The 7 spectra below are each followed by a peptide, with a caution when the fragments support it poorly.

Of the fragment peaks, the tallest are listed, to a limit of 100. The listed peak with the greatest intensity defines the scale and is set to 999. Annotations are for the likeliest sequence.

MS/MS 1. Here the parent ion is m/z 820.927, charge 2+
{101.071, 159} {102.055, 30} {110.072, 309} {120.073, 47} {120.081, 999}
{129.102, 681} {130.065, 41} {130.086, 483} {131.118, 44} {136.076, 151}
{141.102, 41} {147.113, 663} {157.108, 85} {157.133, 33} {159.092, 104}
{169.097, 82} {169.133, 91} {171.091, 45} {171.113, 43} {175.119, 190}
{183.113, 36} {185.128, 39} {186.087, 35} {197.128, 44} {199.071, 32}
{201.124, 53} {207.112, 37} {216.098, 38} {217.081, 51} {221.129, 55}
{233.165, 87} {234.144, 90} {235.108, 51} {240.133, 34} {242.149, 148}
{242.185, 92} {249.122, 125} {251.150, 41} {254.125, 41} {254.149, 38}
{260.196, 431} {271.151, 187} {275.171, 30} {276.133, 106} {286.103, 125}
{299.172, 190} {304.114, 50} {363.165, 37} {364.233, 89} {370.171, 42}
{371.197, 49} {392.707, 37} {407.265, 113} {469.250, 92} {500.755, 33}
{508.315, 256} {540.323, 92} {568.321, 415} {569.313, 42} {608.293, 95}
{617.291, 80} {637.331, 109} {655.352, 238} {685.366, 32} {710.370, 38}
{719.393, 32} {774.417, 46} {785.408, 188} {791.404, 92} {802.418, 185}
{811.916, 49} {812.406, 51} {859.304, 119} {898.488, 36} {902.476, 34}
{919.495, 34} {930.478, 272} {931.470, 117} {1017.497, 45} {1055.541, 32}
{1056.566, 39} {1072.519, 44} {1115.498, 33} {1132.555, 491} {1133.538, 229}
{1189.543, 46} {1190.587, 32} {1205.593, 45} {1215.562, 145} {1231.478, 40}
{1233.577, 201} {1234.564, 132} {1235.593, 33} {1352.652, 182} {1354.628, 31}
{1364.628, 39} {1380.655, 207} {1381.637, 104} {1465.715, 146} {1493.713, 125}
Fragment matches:
147.113,y1 +K
260.196,y2 +L
407.265,y3 +F
508.315,y4 +T
710.370,y6 +SD
1072.519,y9 +SFQ
271.151,b2 +RN
469.250,b4 +PT
568.321,b5 +V
655.352,b6 +S
802.418,b7 +F
930.478,b8 +Q
1017.497,b9 +S
1132.555,b10 +D
1233.577,b11 +T
617.291,b11²⁺
1380.655,b12 +F
1493.713,b13 +L
129.102,y1-H2O
130.086,y1-NH3
242.185,y2-H2O
1352.652,y12-NH3
1465.715,y13-H2O
254.125,b2-NH3
637.331,b6-H2O
392.707,b7-H2O²⁺
1115.498,b10-NH3
1215.562,b11-H2O
608.293,b11-H2O²⁺
540.323,a5
1205.593,a11
811.916,prec-NH3²⁺
183.113,internal TV-H2O
199.071,internal DT-H2O
201.124,internal TV
207.112,internal SF-CO
216.098,internal QS
217.081,internal DT
221.129,internal TF-CO
235.108,internal SF
249.122,internal TF
276.133,internal FQ
286.103,internal SDT-H2O
304.114,internal SDT
363.165,internal SFQ
101.071,immonium Q
120.081,immonium F
Peptide candidates:
1. RNPTVSFQSDTFLK picked at isotope +1 (very high, 99%)
Cleavages seen: 11 of 13; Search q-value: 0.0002; Residues whose order the peaks leave open: R1-N2, P3-T4

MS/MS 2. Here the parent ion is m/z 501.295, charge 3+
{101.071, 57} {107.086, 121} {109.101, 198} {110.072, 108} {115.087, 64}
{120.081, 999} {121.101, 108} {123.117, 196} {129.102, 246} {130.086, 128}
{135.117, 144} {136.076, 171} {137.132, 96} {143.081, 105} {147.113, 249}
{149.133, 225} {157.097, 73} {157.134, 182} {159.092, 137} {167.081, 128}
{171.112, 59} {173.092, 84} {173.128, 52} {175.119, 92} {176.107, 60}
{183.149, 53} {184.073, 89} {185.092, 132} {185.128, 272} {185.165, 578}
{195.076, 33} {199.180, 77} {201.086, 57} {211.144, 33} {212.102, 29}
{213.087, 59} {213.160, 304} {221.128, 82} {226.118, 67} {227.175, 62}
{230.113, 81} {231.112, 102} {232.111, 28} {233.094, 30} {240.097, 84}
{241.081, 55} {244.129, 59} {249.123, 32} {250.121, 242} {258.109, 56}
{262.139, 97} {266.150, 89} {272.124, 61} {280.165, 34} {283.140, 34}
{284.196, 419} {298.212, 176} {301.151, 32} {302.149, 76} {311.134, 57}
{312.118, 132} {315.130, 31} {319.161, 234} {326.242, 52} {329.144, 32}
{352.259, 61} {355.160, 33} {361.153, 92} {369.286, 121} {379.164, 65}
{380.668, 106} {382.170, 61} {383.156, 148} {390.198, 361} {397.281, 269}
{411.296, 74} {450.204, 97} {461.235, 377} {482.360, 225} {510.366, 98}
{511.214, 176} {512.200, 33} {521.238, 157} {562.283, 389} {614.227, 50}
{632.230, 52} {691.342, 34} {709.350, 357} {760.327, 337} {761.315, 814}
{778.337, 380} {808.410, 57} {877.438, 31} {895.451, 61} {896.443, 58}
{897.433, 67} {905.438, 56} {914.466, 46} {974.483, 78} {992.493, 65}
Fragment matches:
147.113,y1 +K
262.139,y2 +D
319.161,y3 +G
390.198,y4 +A
461.235,y5 +A
562.283,y6 +T
709.350,y7 +F
808.410,y8 +V
895.451,y9 +S
992.493,y10 +P
213.160,b2 +LV
284.196,b3 +A
397.281,b4 +L
510.366,b5 +L
129.102,y1-H2O
130.086,y1-NH3
244.129,y2-H2O
301.151,y3-H2O
691.342,y7-H2O
877.438,y9-H2O
974.483,y10-H2O
185.165,a2
369.286,a4
298.212,internal ALL
315.130,internal AAGD
120.081,immonium F
Peptide candidates:
1. LVALLPSVFTAAGDK (very high, 99%)
Cleavages seen: 13 of 14; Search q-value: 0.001; Residues whose order the peaks leave open: L1-V2

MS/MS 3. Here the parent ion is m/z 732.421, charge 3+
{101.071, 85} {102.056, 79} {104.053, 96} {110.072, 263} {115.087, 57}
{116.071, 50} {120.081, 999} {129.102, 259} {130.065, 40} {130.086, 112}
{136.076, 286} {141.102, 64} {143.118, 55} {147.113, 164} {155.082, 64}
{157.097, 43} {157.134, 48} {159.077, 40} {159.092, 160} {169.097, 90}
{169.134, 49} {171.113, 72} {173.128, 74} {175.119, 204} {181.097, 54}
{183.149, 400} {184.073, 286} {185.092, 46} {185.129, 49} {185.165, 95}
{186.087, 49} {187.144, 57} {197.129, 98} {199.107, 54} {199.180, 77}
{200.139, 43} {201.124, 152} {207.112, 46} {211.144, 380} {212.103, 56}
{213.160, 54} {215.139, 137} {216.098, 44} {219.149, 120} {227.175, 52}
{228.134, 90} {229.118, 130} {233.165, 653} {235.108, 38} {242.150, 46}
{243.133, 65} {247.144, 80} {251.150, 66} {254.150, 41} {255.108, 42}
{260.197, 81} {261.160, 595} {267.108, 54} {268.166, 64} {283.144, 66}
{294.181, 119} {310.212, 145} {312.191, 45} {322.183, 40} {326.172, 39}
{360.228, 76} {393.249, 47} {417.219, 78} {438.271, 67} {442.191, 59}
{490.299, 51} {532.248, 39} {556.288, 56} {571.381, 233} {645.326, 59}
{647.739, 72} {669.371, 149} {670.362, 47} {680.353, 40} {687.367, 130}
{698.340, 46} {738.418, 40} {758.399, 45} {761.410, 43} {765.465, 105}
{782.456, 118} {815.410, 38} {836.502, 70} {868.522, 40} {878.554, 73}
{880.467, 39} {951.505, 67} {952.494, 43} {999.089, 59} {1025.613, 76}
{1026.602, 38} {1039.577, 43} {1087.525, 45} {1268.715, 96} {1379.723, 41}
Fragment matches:
147.113,y1 +K
260.197,y2 +L
187.144,y3²⁺ +I
571.381,y5 +PT
765.465,y7 +GH
878.554,y8 +L
1025.613,y9 +F
1268.715,y11 +GW
261.160,b2 +IF
360.228,b3 +V
129.102,y1-H2O
130.086,y1-NH3
233.165,a2
294.181,internal PTI-H2O
310.212,internal PIV
312.191,internal PTI
326.172,internal VEP
438.271,internal PIVQ
101.071,immonium Q
102.056,immonium E
110.072,immonium H
120.081,immonium F
159.092,immonium W
Peptide candidates:
1. IFVEPIVQGWFLGHPTILK picked at isotope +1 (very high, 98%)
Cleavages seen: 10 of 18; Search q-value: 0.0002; Residues whose order the peaks leave open: I1-F2, E4-Q8, G9-W10, G13-H14, P15-T16

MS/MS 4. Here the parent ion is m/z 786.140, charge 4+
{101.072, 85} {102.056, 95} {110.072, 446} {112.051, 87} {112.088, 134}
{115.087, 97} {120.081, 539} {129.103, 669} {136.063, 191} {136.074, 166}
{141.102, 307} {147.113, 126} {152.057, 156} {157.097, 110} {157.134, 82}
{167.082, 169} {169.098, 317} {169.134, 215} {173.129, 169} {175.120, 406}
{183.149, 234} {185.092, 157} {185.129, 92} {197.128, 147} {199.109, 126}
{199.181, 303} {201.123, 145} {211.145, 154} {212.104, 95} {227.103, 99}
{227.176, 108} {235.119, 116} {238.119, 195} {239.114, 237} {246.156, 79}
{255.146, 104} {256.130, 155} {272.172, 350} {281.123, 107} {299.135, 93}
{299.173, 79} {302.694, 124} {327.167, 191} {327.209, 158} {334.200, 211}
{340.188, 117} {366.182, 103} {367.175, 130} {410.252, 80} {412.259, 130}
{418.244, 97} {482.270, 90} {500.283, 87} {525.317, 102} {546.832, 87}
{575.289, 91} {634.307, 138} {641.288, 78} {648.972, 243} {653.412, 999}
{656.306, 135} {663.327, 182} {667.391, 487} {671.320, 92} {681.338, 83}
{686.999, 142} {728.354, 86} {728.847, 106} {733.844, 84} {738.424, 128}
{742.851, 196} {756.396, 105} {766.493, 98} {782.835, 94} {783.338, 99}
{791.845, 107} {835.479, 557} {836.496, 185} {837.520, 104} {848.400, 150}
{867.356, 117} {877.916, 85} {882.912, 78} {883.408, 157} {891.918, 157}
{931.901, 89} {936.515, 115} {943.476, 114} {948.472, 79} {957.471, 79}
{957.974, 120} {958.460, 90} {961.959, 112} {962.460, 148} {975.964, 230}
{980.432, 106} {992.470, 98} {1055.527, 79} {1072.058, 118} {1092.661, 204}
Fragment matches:
147.113,y1 +K
653.412,y6
327.209,y6²⁺
766.493,y7 +L
837.520,y8 +A
1092.661,y11 +PSA
546.832,y11²⁺
791.845,b14²⁺
129.103,y1-H2O
742.851,b14-H3PO4²⁺
782.835,b14-H2O²⁺
783.338,b14-NH3²⁺
848.400,b16-H3PO4²⁺
891.918,b17-H3PO4²⁺
931.901,b17-H2O²⁺
980.432,b18-H2O²⁺
975.964,b19-H3PO4²⁺
102.056,immonium E
112.088,immonium R-NH3
Peptide candidates:
1. NS[Phospho]MRPATESREGSVPNSPAPSAALPVGRPK picked at isotope +1 (low, 45%)
2. NSMRPAT[Phospho]ESREGSVPNSPAPSAALPVGRPK picked at isotope +1 (very low, 20%)
3. NSMRPATES[Phospho]REGSVPNSPAPSAALPVGRPK picked at isotope +1 (very low, 10%)
4. NSMRPATESREGS[Phospho]VPNSPAPSAALPVGRPK picked at isotope +1 (very low, 10%)
The site of the modification is ambiguous.

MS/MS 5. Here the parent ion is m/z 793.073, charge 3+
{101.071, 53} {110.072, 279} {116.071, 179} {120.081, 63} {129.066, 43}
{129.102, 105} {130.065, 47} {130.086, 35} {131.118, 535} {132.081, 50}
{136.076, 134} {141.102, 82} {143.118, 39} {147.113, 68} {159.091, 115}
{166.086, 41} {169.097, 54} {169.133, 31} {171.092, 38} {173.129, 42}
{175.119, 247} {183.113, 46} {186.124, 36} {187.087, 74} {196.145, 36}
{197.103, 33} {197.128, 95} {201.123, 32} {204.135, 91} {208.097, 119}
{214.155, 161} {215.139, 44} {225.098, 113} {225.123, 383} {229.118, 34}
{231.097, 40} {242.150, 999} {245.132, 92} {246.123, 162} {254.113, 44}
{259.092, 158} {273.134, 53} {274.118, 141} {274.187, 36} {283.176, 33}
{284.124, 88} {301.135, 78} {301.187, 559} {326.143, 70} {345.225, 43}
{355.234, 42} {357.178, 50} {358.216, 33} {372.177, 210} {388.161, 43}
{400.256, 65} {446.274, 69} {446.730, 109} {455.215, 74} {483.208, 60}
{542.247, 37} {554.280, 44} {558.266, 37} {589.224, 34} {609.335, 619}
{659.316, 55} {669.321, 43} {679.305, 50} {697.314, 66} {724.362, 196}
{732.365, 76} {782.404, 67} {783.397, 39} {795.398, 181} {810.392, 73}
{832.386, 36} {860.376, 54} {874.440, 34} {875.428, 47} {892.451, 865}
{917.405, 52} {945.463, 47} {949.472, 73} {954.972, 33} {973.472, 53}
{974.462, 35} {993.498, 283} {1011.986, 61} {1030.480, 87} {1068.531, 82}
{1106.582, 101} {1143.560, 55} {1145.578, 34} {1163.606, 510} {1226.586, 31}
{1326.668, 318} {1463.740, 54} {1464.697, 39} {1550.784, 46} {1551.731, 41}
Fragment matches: -
Peptide candidates: no reliable match

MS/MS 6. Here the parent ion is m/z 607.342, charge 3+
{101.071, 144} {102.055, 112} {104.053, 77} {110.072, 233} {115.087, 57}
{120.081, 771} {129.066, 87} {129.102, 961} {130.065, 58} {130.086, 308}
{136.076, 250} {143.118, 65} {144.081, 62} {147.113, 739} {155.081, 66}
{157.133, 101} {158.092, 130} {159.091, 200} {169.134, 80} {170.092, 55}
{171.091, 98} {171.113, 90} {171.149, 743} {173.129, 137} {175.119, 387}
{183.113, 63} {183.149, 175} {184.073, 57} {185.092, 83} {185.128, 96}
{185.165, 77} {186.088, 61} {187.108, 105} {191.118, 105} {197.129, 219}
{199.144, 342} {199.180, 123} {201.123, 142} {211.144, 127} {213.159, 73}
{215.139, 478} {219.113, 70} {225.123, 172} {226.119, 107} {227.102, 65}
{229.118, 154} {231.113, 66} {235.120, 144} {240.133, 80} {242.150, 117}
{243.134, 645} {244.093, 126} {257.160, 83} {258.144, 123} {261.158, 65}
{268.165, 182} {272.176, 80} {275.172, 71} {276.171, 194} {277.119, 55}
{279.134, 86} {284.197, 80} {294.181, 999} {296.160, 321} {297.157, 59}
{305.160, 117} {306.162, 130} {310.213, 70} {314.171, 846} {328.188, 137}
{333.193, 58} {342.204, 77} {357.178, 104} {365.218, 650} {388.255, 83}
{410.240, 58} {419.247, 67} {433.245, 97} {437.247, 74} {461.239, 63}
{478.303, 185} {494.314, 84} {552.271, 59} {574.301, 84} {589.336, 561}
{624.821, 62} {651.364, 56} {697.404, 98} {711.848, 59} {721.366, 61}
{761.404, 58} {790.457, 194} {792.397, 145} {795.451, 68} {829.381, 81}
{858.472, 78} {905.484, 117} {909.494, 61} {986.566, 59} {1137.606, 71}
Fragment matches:
147.113,y1 +K
275.172,y2 +Q
388.255,y3 +I
795.451,y7
909.494,y8 +N
1137.606,y10 +DL
199.144,b2 +VV
328.188,b3 +E
129.102,y1-H2O
130.086,y1-NH3
257.160,y2-H2O
258.144,y2-NH3
624.821,y11-NH3²⁺
171.149,a2
101.071,immonium Q
102.055,immonium E
110.072,immonium H
Peptide candidates:
1. VVELIQDLNGNHVIQK picked at isotope +1 (high, 95%)
Cleavages seen: 8 of 15; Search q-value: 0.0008; Residues whose order the peaks leave open: L4-Q6, D7-L8, G10-V13

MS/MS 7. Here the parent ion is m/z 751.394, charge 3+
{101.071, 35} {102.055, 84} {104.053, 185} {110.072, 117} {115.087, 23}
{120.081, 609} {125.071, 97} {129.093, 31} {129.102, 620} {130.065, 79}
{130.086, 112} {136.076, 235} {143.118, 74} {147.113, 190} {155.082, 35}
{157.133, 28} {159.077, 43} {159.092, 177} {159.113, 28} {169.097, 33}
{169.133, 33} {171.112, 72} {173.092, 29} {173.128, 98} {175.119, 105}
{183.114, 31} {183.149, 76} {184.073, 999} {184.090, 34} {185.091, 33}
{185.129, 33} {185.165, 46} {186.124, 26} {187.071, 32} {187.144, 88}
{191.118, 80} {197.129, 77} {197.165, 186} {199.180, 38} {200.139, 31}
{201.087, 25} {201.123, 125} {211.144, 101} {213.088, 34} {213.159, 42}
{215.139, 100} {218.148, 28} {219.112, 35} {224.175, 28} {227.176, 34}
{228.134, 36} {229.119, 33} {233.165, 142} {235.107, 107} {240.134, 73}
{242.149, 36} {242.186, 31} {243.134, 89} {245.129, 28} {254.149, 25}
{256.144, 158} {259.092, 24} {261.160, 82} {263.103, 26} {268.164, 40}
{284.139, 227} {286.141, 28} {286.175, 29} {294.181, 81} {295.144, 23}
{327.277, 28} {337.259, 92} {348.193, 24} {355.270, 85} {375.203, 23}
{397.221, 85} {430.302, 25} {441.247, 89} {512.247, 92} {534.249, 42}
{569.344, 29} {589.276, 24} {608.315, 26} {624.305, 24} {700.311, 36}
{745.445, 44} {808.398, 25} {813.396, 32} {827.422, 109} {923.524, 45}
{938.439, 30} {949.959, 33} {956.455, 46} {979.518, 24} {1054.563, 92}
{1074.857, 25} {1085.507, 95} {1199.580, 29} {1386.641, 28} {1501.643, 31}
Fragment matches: -
Peptide candidates: unassigned

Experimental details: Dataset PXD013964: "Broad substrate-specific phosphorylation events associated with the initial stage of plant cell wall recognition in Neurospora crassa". Sample origin: Neurospora crassa. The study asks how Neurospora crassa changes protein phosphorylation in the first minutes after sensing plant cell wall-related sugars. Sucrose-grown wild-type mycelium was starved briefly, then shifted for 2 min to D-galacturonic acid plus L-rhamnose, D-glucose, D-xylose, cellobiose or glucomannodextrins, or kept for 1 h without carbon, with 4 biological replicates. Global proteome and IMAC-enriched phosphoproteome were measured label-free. The digesting enzyme was trypsin. Instrument for these spectra: Q Exactive.